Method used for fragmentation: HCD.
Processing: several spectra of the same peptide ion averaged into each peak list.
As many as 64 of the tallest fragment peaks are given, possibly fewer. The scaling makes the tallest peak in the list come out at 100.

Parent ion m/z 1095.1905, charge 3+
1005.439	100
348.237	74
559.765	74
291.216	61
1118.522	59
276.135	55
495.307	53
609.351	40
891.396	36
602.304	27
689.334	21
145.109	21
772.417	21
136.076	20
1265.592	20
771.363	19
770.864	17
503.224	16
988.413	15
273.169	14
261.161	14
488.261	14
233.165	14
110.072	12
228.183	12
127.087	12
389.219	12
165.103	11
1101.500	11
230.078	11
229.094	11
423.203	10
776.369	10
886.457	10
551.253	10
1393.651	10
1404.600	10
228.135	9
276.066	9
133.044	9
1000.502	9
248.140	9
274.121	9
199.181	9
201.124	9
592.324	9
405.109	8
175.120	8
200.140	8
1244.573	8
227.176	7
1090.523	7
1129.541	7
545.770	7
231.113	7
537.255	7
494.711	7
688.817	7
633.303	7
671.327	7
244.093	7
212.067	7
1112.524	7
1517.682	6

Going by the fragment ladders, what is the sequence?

Precursor m/z 1095.1905 at 3+ works out to 3282.550 Da neutral mass.

Reading the y ions from the C-terminus, with water plus a proton (19.018) as the start:
y1 291.216: +272.198 = K(+144.10)
y2 348.237: +57.021 = G
y3 495.307: +147.070 = F
y4 609.351: +114.044 = N
y5 772.417: +163.066 = Y
y6 886.457: +114.040 = N
y7 1000.502: +114.045 = N
y8 1129.541: +129.039 = E
y9 1244.573: +115.032 = D
y(n) 1404.600: +160.027 = tentatively C + G, order unknown
y(n) 1517.682: +113.082 = L/I
Between the last y ion and the whole peptide (MH+): 1765.87 = residues not identified by this step

Start at 1.007 (a proton) and follow the b series from the N-terminus:
b1 273.169: +272.162 = Q with the terminal +144.10
b3 488.261: +215.092 = tentatively N + T, or Q + S, order unknown
b4 602.304: +114.043 = N
b5 689.334: +87.030 = S
b6 776.369: +87.035 = S
b7 891.396: +115.027 = D
b8 1005.439: +114.043 = N
b9 1118.522: +113.083 = L/I
b10 1265.592: +147.070 = F
b11 1393.651: +128.059 = Q

Between the cleavages of b 1393.651 and y 1517.682, by the precursor mass: 373.23 = tentatively K(+144.10) + T, order unknown

These singly charged ions give only part of the sequence: (itraq4)-Q{215.092}NSSDNLFQ{373.23}L{160.027}DENNYNFGK(itraq4). Each L may be isoleucine.

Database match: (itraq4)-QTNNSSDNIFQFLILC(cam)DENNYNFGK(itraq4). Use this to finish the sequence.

215.092 Da is TN, whose residues add up to 215.091.
373.23 Da is FLI, whose residues add up to 373.237.
160.027 Da is C(cam), whose residues add up to 160.031.
Calculated mass 3282.550 Da; observed 3282.550 Da.

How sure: 0.99
Peak annotations:
291.216 → y1
348.237 → y2
495.307 → y3
609.351 → y4
772.417 → y5
886.457 → y6
1000.502 → y7
1129.541 → y8
1244.573 → y9
1404.600 → y10
1517.682 → y11
273.169 → b1
488.261 → b3
602.304 → b4
689.334 → b5
776.369 → b6
891.396 → b7
1005.439 → b8
1118.522 → b9
1265.592 → b10
1393.651 → b11
592.324 → y4-NH3
1112.524 → y8-NH3
671.327 → b5-H2O
988.413 → b8-NH3
1101.500 → b9-NH3
1090.523 → a9
199.181 → internal LI-CO
200.140 → internal NI-CO
227.176 → internal LI
228.135 → internal NI
229.094 → internal NN
230.078 → internal DN
233.165 → internal IF-CO
244.093 → internal EN
248.140 → internal FQ-CO
261.161 → internal IF
274.121 → internal LC(cam)
276.066 → internal C(cam)D
276.135 → internal FQ
389.219 → internal IFQ
405.109 → internal C(cam)DE
423.203 → internal FQF
133.044 → immonium C(cam)
136.076 → immonium Y
145.109 → cleaved tag